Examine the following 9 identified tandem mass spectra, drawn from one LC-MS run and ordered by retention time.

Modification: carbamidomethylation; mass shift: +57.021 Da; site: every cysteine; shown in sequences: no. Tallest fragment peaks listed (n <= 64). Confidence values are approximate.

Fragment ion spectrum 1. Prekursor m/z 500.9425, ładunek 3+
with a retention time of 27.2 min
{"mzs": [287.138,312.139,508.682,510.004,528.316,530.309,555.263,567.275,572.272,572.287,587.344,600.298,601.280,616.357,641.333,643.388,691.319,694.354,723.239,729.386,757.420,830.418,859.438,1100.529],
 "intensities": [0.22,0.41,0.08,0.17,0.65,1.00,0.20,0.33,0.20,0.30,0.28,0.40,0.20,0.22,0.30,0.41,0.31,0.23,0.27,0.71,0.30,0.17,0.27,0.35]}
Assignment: KLANTSNELNQIR
Estimated confidence: strong
PTMs: none
Mass error: +0.0 ppm
Observed mass: 1499.806 Da
What each peak is: 287.138 [internal ANT] | 528.316 [b5] | 530.309 [y4] | 643.388 [y5] | 729.386 [b7]

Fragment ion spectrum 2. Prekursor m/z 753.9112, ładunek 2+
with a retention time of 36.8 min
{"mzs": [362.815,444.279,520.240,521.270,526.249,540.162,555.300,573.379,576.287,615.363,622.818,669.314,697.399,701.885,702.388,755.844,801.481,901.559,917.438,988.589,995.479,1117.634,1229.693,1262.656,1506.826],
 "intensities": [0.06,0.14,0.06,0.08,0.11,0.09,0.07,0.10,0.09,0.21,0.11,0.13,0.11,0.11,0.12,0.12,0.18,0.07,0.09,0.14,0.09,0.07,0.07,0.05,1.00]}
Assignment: NYLESVTQKPTVK
Estimated confidence: strong
PTMs: none
Mass error: -0.7 ppm
Observed mass: 1505.808 Da
What each peak is: 444.279 [y4] | 520.240 [b4] | 615.363 [y11²⁺] | 622.818 [b11-NH3²⁺] | 801.481 [y7] | 917.438 [b8-H2O] | 1229.693 [y11]

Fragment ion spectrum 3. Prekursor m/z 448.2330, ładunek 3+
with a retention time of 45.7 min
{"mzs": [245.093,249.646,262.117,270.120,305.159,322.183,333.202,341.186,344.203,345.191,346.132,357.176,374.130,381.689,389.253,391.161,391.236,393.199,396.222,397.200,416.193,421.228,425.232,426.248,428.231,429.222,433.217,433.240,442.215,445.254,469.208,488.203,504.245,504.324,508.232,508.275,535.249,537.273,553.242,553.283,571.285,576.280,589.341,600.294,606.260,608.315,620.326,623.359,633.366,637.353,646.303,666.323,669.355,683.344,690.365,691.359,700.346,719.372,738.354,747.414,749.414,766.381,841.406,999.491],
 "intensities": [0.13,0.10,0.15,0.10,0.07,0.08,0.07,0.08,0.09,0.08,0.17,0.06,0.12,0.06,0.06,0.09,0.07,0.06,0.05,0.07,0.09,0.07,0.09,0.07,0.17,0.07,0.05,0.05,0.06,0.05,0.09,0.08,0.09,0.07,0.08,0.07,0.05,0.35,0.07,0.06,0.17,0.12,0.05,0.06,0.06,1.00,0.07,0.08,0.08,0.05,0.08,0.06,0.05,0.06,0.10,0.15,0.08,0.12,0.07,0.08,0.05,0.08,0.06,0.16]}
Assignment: QSKPFFASQFR
Estimated confidence: strong
PTMs: none
Mass error: -4.3 ppm
Observed mass: 1341.677 Da
What each peak is: 305.159 [y2-NH3] | 322.183 [y2] | 433.217 [y3-NH3] | 537.273 [y4] | 571.285 [b5-NH3] | 576.280 [b10-NH3²⁺] | 608.315 [y5] | 738.354 [y6-NH3] | 999.491 [y8]

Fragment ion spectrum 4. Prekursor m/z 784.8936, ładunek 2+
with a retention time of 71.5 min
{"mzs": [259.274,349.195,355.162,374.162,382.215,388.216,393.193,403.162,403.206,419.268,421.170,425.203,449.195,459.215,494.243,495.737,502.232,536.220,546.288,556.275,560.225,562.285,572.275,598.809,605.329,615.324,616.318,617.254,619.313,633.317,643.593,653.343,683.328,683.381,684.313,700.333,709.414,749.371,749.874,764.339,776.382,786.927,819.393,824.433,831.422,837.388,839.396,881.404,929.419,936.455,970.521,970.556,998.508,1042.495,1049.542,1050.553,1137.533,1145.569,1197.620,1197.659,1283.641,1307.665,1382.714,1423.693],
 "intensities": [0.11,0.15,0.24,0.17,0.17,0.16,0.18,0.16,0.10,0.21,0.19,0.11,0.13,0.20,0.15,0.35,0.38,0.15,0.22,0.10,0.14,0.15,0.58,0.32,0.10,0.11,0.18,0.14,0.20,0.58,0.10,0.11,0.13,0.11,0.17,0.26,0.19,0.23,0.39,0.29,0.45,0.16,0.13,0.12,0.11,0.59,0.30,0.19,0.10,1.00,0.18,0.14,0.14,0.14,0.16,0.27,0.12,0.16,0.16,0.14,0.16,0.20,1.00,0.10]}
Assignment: ADVSFLVHQFYDK
Estimated confidence: very strong
PTMs: none
Mass error: +3.5 ppm
Observed mass: 1567.773 Da
What each peak is: 355.162 [b4-H2O] | 425.203 [y3] | 502.232 [b5-H2O] | 572.275 [y4] | 598.809 [y9²⁺] | 605.329 [a6] | 633.317 [b6] | 700.333 [y5] | 749.371 [y12²⁺] | 749.874 [y12²⁺+i] | 776.382 [precursor-NH3²⁺] | 837.388 [y6] | 936.455 [y7] | 1049.542 [y8] | 1283.641 [y10] | 1382.714 [y11]

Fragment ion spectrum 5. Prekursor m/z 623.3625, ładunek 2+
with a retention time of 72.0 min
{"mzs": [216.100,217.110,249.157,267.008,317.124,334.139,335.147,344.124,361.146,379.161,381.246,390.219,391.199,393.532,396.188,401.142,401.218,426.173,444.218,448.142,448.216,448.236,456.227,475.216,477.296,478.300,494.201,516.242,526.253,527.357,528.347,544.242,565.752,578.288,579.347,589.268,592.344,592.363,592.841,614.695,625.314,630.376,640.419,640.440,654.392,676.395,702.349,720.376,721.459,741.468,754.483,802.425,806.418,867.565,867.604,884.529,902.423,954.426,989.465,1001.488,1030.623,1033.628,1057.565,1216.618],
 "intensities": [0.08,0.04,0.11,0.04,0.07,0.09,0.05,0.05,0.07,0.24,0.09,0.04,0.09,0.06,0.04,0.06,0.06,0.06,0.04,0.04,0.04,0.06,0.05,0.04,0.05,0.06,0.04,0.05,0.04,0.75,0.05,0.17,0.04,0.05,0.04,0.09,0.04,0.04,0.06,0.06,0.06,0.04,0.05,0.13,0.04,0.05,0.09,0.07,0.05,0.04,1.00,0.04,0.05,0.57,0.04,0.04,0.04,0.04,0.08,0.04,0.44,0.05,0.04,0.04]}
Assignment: TNYLNIPVLAK
Estimated confidence: very strong
PTMs: none
Mass error: -1.9 ppm
Observed mass: 1244.710 Da
What each peak is: 216.100 [b2] | 361.146 [b3-H2O] | 379.161 [b3] | 391.199 [internal NYL] | 475.216 [b4-NH3] | 527.357 [y5] | 589.268 [b5-NH3] | 640.440 [y6] | 702.349 [b6-NH3] | 754.483 [y7] | 867.565 [y8] | 1030.623 [y9]

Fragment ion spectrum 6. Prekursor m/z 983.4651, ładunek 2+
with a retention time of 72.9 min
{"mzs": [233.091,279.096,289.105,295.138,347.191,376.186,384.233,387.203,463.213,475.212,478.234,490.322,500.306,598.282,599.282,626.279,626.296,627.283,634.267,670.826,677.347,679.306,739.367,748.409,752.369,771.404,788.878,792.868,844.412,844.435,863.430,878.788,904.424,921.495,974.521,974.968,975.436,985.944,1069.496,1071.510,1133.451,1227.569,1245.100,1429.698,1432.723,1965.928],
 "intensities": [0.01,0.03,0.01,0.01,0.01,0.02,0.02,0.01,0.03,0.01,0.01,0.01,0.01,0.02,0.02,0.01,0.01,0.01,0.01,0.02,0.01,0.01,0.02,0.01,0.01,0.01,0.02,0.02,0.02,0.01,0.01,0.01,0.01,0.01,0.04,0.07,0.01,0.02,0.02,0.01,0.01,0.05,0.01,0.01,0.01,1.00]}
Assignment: DYLAYITGFDKSNMAEK
Estimated confidence: very strong
PTMs: none
Mass error: -1.7 ppm
Observed mass: 1964.916 Da
What each peak is: 279.096 [b2] | 347.191 [y3] | 463.213 [b4] | 478.234 [y4] | 598.282 [a5] | 626.279 [b5] | 670.826 [y12²⁺] | 679.306 [y6] | 739.367 [b6] | 752.369 [y13²⁺] | 844.412 [y15²⁺] | 904.424 [y8-H2O] | 974.968 [precursor-NH3²⁺] | 1069.496 [y9] | 1227.569 [y11] | 1965.928 [precursor]

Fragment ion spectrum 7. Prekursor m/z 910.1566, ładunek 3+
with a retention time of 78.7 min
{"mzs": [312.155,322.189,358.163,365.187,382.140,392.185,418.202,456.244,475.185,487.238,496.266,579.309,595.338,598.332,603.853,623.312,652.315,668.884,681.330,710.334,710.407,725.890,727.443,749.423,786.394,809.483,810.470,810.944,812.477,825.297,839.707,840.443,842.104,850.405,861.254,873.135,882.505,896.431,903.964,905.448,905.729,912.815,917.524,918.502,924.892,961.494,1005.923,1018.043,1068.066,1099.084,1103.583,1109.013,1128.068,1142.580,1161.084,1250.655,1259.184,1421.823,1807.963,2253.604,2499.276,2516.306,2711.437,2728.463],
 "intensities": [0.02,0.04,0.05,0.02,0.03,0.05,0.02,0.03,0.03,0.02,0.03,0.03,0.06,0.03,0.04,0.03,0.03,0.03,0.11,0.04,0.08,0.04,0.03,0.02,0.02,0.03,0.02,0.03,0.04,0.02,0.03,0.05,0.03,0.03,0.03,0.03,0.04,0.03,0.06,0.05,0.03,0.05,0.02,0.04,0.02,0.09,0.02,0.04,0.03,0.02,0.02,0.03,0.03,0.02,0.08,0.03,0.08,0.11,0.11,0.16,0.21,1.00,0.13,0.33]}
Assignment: IVPVDATLIPTGKLEDVANTPFDFR
Estimated confidence: strong
PTMs: none
Mass error: -0.1 ppm
Observed mass: 2727.448 Da
What each peak is: 312.155 [internal PVD] | 322.189 [y2] | 358.163 [internal LED] | 595.338 [b6] | 681.330 [y5] | 809.483 [b8] | 896.431 [y7] | 903.964 [y16²⁺] | 2499.276 [y23-NH3] | 2516.306 [y23] | 2728.463 [precursor]

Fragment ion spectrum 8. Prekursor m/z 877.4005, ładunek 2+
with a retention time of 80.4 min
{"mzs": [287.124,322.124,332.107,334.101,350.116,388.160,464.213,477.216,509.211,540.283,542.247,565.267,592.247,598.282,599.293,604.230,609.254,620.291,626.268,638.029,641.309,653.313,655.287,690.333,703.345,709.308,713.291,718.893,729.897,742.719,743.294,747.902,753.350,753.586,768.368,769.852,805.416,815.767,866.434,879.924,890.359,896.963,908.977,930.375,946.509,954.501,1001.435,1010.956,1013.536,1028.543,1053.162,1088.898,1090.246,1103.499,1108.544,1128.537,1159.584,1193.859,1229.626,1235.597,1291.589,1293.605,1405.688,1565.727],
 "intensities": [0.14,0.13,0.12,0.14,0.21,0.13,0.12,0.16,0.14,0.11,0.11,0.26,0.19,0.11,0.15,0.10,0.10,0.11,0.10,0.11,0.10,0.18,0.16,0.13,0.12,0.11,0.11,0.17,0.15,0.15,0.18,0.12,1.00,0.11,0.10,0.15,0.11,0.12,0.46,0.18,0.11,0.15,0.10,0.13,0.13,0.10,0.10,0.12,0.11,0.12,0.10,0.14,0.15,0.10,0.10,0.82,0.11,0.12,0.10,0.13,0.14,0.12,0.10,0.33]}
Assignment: MSMLYDFLTSNEFR
Estimated confidence: very strong
PTMs: none
Mass error: +0.8 ppm
Observed mass: 1752.786 Da
What each peak is: 322.124 [a3] | 332.107 [b3-H2O] | 350.116 [b3] | 565.267 [y4] | 626.268 [b5] | 753.350 [y6] | 768.368 [y12²⁺] | 866.434 [y7] | 1001.435 [b8] | 1128.537 [y9] | 1291.589 [y10]

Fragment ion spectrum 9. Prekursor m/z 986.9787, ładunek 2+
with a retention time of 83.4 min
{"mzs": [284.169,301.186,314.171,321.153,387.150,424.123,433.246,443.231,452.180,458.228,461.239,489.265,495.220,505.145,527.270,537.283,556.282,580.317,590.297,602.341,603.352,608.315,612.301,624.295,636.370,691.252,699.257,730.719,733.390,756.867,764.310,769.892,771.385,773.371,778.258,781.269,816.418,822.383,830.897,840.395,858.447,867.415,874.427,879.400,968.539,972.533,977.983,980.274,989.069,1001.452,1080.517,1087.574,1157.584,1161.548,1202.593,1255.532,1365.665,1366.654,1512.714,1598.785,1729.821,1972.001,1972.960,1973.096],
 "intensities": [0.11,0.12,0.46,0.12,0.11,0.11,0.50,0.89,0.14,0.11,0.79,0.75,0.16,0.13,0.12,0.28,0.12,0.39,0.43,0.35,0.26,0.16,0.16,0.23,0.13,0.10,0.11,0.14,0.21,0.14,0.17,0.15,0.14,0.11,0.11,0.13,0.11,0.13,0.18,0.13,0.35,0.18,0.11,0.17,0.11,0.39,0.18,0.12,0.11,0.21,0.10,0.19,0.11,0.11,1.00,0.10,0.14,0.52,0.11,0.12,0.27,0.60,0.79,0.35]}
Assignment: EIAFFYDDLQEILNDK
Estimated confidence: very strong
PTMs: none
Mass error: -1.9 ppm
Observed mass: 1971.943 Da
What each peak is: 314.171 [b3] | 433.246 [a4] | 443.231 [b4-H2O] | 461.239 [b4] | 489.265 [y4] | 580.317 [a5] | 590.297 [b5-H2O] | 602.341 [y5] | 608.315 [b5] | 756.867 [y12²⁺] | 771.385 [b6] | 972.533 [y8] | 977.983 [precursor-H2O²⁺] | 1087.574 [y9] | 1202.593 [y10] | 1365.665 [y11] | 1512.714 [y12] | 1972.960 [precursor]

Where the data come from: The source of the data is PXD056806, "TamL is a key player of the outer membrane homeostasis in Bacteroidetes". The sample derives from Flavobacterium johnsoniae. Experimental condition: medium: CYE medium. The peptides come from proteins digested with trypsin. MS instrument: timsTOF Pro.